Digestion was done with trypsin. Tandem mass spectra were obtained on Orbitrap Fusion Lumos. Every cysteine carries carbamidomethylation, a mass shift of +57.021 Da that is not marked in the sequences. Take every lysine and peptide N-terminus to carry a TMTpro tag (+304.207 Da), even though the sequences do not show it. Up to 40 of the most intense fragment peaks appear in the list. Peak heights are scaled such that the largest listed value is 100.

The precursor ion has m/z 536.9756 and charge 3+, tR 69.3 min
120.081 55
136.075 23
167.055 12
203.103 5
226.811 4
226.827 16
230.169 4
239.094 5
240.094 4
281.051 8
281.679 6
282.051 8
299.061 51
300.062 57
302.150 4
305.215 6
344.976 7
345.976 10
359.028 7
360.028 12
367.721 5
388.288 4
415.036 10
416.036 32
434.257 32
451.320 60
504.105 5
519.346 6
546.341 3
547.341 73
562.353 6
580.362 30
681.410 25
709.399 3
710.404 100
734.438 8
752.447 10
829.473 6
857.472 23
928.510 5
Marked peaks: [(451.320, "y1 +K"), (580.362, "y2 +E"), (681.410, "y3 +T"), (752.447, "y4 +A"), (434.257, "b1 +E"), (547.341, "b2 +L"), (710.404, "b3 +Y"), (857.472, "b4 +F"), (928.510, "b5 +A"), (562.353, "y2-H2O"), (281.679, "y2-H2O^2"), (734.438, "y4-H2O"), (367.721, "y4-H2O^2"), (519.346, "a2"), (829.473, "a4"), (120.081, "immonium F"), (136.075, "immonium Y"), (305.215, "tag ion")]
Sequences that fit:
- ELYFATEK (99%)
Formula: C63[13C]14H119N11[15N]4O21
Mass error: -0.4 ppm
Precursor neutral mass: 1607.905 Da
Residues whose order the peaks leave open: none